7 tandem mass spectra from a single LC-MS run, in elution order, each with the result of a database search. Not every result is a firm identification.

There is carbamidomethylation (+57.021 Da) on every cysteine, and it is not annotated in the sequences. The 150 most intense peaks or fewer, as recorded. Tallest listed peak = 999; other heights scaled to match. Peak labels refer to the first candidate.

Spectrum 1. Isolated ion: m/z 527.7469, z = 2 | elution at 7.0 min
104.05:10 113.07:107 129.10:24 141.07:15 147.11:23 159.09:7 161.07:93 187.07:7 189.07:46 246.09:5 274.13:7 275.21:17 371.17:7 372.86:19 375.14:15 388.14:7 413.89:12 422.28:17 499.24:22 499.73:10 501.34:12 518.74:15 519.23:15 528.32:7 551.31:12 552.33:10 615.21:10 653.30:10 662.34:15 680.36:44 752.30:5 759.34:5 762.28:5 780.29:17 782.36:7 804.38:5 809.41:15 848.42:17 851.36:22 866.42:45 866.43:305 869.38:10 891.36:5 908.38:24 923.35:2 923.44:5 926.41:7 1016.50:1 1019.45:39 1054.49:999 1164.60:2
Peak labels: 147.11 (y1 +K), 275.21 (y2 +K), 422.28 (y3 +F), 551.31 (y4 +E), 680.36 (y5 +E), 809.41 (y6 +E), 866.43 (y7 +G), 499.24 (y8(2+) +M), 189.07 (b2 +GM), 246.09 (b3 +G), 375.14 (b4 +E), 780.29 (b7 +EEF), 908.38 (b8 +K), 129.10 (y1-18), 662.34 (y5-18), 848.42 (y7-18), 615.21 (b6-18), 762.28 (b7-18), 891.36 (b8-17), 161.07 (a2), 752.30 (a7), 518.74 (prec-18(2+)), 519.23 (prec-17(2+)), 1054.49 (prec), 104.05 (Imm-M)
Peptide call: GMGEEEFKK, 0.99
Chemical formula: C45H71N11O16S
Share of listed intensity explained: 82%
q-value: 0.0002
Residues whose order the peaks leave open: none

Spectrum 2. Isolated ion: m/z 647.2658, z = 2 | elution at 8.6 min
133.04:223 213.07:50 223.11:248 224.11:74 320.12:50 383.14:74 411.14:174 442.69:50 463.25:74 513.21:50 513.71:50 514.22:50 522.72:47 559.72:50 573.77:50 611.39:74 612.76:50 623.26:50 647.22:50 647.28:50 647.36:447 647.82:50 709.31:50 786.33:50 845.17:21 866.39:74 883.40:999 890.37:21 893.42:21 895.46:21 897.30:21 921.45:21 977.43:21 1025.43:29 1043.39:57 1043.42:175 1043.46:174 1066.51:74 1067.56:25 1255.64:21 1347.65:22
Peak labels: 463.25 (y4), 786.33 (y6 +YC), 883.40 (y7 +P), 1043.42 (y8 +C), 411.14 (b3 +SYC), 866.39 (y7-17), 1025.43 (y8-18), 513.21 (y8-18(2+)), 513.71 (y8-17(2+)), 223.11 (a2), 383.14 (a3), 224.11 (a2 M+1)
Peptide call: SYCPYCSQTK, 0.90
Chemical formula: C54H80N14O19S2
Share of listed intensity explained: 52%
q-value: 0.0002
Residues whose order the peaks leave open: S1-Y2, Y5-C6, S7-K10

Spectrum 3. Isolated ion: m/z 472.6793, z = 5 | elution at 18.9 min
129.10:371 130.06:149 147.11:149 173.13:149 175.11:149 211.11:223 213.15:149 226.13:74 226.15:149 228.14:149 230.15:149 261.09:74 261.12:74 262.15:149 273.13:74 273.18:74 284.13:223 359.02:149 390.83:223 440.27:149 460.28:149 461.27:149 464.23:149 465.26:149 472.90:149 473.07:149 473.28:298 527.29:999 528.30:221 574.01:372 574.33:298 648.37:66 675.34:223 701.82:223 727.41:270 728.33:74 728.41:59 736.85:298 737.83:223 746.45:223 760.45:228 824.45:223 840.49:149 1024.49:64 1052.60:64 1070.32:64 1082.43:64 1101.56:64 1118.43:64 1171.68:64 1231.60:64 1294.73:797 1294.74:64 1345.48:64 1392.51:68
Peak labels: 262.15 (y2 +SR), 1294.73 (y11), 760.45 (y13(2+) +PK), 574.01 (y15(3+) +SL), 440.27 (b4), 527.29 (b5 +S), 727.41 (b7 +IS), 840.49 (b8 +L), 228.14 (y4-17(2+)), 226.13 (b2-18), 528.30 (b5 M+1), 728.41 (b7 M+1)
Peptide call: SRPVSISLPKPSYPHIKPLSR, 0.90
Chemical formula: C108H179N31O28
Share of listed intensity explained: 37%
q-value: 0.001
Residues whose order the peaks leave open: S1-V4, P9-K10, P11-L19, S20-R21

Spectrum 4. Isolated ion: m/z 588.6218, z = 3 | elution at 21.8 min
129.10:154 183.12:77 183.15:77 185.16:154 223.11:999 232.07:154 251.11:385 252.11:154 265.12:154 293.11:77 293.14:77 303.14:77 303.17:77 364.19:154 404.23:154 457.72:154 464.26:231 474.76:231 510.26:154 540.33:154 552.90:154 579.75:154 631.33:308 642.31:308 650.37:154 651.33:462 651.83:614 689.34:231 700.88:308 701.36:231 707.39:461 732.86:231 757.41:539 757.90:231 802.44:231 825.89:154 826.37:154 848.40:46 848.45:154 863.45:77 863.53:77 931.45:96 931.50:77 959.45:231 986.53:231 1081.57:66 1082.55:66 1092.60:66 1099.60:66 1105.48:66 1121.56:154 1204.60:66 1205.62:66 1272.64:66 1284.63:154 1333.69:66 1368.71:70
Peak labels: 631.33 (y5), 931.45 (y7 +NW), 1204.60 (y10 +TTA), 651.33 (y11(2+) +P), 732.86 (y12(2+) +Y), 825.89 (y14(2+) +GE), 457.72 (y7-17(2+)), 1284.63 (y11-17), 642.31 (y11-18(2+))
Peptide call: LGEYPTTANWAFHTR, 0.90
Chemical formula: C81H114N22O23
Share of listed intensity explained: 18%
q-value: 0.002
Residues whose order the peaks leave open: G2-E3, T6-A8, N9-W10, A11-R15

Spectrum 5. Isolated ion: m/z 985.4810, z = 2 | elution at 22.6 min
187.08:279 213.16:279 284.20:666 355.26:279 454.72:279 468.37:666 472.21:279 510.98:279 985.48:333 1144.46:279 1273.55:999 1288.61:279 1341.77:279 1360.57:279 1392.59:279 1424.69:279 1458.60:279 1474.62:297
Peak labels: 1273.55 (y11), 1360.57 (y12 +S), 1474.62 (y13 +N), 284.20 (b3 +AVI), 985.48 (prec(2+))
Peptide call: AVIVINSPDVPEGEMDER, 0.60 / something unlisted, 0.40

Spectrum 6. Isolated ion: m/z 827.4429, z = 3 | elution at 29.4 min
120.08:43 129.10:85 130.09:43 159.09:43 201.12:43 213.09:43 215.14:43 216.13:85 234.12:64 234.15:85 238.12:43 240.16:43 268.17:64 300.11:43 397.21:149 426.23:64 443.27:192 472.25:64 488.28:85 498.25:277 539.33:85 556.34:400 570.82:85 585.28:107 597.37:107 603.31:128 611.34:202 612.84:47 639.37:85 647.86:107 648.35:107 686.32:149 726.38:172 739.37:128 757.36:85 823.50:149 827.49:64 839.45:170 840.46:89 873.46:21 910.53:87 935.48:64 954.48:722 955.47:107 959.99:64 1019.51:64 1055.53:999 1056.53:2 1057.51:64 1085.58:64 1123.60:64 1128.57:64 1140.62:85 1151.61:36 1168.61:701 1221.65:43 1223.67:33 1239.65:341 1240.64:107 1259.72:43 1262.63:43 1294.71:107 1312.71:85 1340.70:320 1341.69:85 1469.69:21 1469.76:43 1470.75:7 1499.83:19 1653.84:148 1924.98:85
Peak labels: 234.15 (y2 +SK), 397.21 (y3 +Y), 498.25 (y4 +T), 611.34 (y5 +L), 726.38 (y6 +D), 839.45 (y7 +L), 954.48 (y8 +D), 1055.53 (y9 +T), 1168.61 (y10 +L), 1239.65 (y11 +A), 1340.70 (y12 +T), 1469.76 (y13 +E), 1924.98 (y18), 443.27 (b4), 556.34 (b5 +I), 823.50 (b8 +PGI), 910.53 (b9 +S), 1140.62 (b11 +TE), 570.82 (b11(2+)), 1312.71 (b13 +TA), 935.48 (b18(2+)), 130.09 (y1-17), 216.13 (y2-18), 1221.65 (y11-18), 426.23 (b4-17), 539.33 (b5-17), 1123.60 (b11-17), 1223.67 (b12-18), 612.84 (b12-17(2+)), 1294.71 (b13-18), 647.86 (b13-18(2+)), 648.35 (b13-17(2+)), 201.12 (int IS), 215.14 (int LT), 268.17 (int IPG), 840.46 (y7 M+1), 1056.53 (y9 M+1), 1470.75 (y13 M+1)
Peptide call: INSKIPGISTETALTDLDLTYSK, 0.95
Chemical formula: C109H182N26O39
Share of listed intensity explained: 73%
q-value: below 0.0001
Residues whose order the peaks leave open: I1-K4, P6-I8, S22-K23

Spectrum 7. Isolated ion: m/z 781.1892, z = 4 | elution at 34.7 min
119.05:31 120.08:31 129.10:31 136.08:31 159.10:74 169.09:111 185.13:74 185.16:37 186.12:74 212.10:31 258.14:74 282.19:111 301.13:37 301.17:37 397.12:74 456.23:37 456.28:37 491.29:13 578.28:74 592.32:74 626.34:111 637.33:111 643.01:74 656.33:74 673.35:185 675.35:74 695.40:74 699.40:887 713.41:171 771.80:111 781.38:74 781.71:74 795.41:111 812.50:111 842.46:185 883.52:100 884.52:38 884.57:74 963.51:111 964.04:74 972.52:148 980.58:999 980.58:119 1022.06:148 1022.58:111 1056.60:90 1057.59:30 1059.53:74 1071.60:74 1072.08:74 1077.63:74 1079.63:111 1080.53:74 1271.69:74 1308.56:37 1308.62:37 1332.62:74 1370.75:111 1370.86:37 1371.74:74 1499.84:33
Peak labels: 699.40 (y6), 812.50 (y7 +I), 883.52 (y8 +A), 980.58 (y9 +P), 1079.63 (y10 +V), 258.14 (b3 +SIG), 713.41 (b7), 842.46 (b8 +E), 1056.60 (b10 +TL), 1271.69 (b12 +NT), 1370.75 (b13 +V), 972.52 (b18(2+)), 1022.06 (b19(2+) +V), 1071.60 (b20(2+) +V), 456.28 (y4-18), 695.40 (b7-18), 963.51 (b18-18(2+)), 185.13 (int AI), 884.52 (y8 M+1)
Peptide call: SIGDKVIETLNTVKQDTTVVPAIPQVVEK, 0.90
Chemical formula: C138H237N35O46
Share of listed intensity explained: 42%
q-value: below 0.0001
Residues whose order the peaks leave open: S1-G3, D4-I7, T9-L10, N11-T12, K14-T18, P24-K29

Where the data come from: Schwanniomyces etchellsii was grown in freshwater-based (YPD) or seawater-based (SW-YPD) medium and sampled at different growth stages. Proteomes were compared to find molecular features behind its halotolerance. Conditions of this sample: organism: Schwanniomyces etchellsii; strain: CECT 11406; material: yeast cells. Protease used: trypsin. The peptides were measured on TripleTOF 6600+.